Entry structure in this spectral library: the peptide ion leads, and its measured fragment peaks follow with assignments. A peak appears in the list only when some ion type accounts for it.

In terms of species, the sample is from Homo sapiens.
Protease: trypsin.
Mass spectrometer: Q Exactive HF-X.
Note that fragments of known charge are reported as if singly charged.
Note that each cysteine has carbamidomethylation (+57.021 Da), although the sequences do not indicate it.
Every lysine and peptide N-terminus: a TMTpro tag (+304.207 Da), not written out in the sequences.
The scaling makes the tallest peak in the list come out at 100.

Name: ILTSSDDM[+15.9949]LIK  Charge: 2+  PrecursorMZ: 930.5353
305.214 : 42 whole tag; 390.304 : 44 a1+; 418.299 : 99 b1+; 451.320 : 100 y1+; 503.388 : 4 a2+; 531.384 : 48 b2+; 564.405 : 33 y2+; 604.437 : 3 a3+;
614.421 : 4 b3-H2O+; 632.431 : 29 b3+; 677.489 : 17 y3+; 701.453 : 5 b4-H2O+; 719.464 : 12 b4+; 760.527 : 30 y4-CH4SO+; 788.486 : 3 b5-H2O+; 806.495 : 5 b5+;
824.524 : 7 y4+; 875.554 : 13 y5-CH4SO+; 922.529 : 4 y5-NH3+; 939.553 : 6 y5+; 990.580 : 6 y6-CH4SO+; 1008.557 : 5 a7+; 1036.549 : 48 b7+; 1077.614 : 8 y7-CH4SO+;
1119.588 : 22 b8-CH4SO+; 1164.645 : 12 y8-CH4SO+; 1183.587 : 11 b8+; 1228.642 : 3 y8+; 1232.671 : 27 b9-CH4SO+; 1265.693 : 15 y9-CH4SO+; 1296.672 : 9 b9+; 1329.689 : 4 y9+;
1345.756 : 19 b10-CH4SO+; 1378.778 : 19 y10-CH4SO+; 1409.761 : 6 b10+; 1442.773 : 4 y10+; 1860.071 : 20 p+
Posterior probability: 0.99

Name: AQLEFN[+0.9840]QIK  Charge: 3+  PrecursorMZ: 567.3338
120.081 : 76 F immonium; 215.139 : 2 internal-LE-CO; 235.108 : 6 internal-FN[+0.9840]-CO; 243.134 : 7 internal-LE; 244.093 : 11 internal-N[+0.9840]Q; 263.103 : 15 internal-FN[+0.9840]; 305.214 : 9 whole tag; 348.257 : 4 a1+;
376.252 : 28 b1+; 391.162 : 5 internal-FN[+0.9840]Q; 451.321 : 100 y1+; 476.316 : 6 a2+; 504.311 : 83 b2+; 564.405 : 35 y2+; 589.400 : 9 a3+; 600.369 : 3 b3-NH3+;
617.396 : 50 b3+; 674.453 : 6 y3-H2O+; 675.437 : 12 y3-NH3+; 692.464 : 5 y3+; 718.444 : 8 a4+; 729.415 : 2 b4-NH3+; 746.438 : 66 b4+; 790.465 : 2 y4-NH3+;
807.492 : 5 y4+; 865.512 : 3 a5+; 893.507 : 5 b5+; 954.559 : 2 y5+; 1008.534 : 11 b6+; 1136.594 : 4 b7+
Posterior probability: 0.99

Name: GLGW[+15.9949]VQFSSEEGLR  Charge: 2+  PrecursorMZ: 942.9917
112.087 : 8 R-NH3 immonium; 120.081 : 16 F immonium; 158.093 : 14 y1-NH3+; 175.119 : 70 y1+; 288.203 : 29 y2+; 305.214 : 34 whole tag; 328.198 : 8 y3-NH3+; 345.225 : 56 y3+;
362.236 : 40 b1+; 447.326 : 18 a2+; 474.268 : 37 y4+; 475.321 : 31 b2+; 532.343 : 42 b3+; 603.311 : 9 y5+; 690.339 : 8 y6+; 734.417 : 31 b4+;
777.371 : 13 y7+; 805.492 : 8 a5+; 833.485 : 22 b5+; 924.443 : 19 y8+; 961.546 : 16 b6+; 1035.479 : 8 y9-NH3+; 1052.501 : 25 y9+; 1108.605 : 7 b7+;
1151.571 : 17 y10+; 1335.635 : 55 y11-H2O+; 1353.641 : 11 y11+; 1410.665 : 36 y12+; 1523.750 : 9 y13+; 1580.770 : 13 b12-NH3+; 1884.976 : 100 p+
Posterior probability: 0.90

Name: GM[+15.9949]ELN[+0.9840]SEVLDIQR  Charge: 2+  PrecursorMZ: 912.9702
158.093 : 4 y1-NH3+; 175.119 : 50 y1+; 286.151 : 12 y2-NH3+; 303.177 : 9 y2+; 305.214 : 26 whole tag; 362.235 : 11 b1+; 399.235 : 4 y3-NH3+; 416.262 : 100 y3+;
531.290 : 10 y4+; 574.318 : 9 b3-CH4SO+; 644.373 : 5 y5+; 687.401 : 6 b4-CH4SO+; 743.441 : 17 y6+; 802.428 : 25 b5-CH4SO+; 872.488 : 9 y7+; 889.459 : 5 b6-CH4SO+;
959.516 : 32 y8+; 1018.502 : 15 b7-CH4SO+; 1074.544 : 12 y9+; 1082.499 : 9 b7+; 1117.571 : 11 b8-CH4SO+; 1187.628 : 14 y10+; 1345.681 : 22 b10-CH4SO+
Posterior probability: 0.99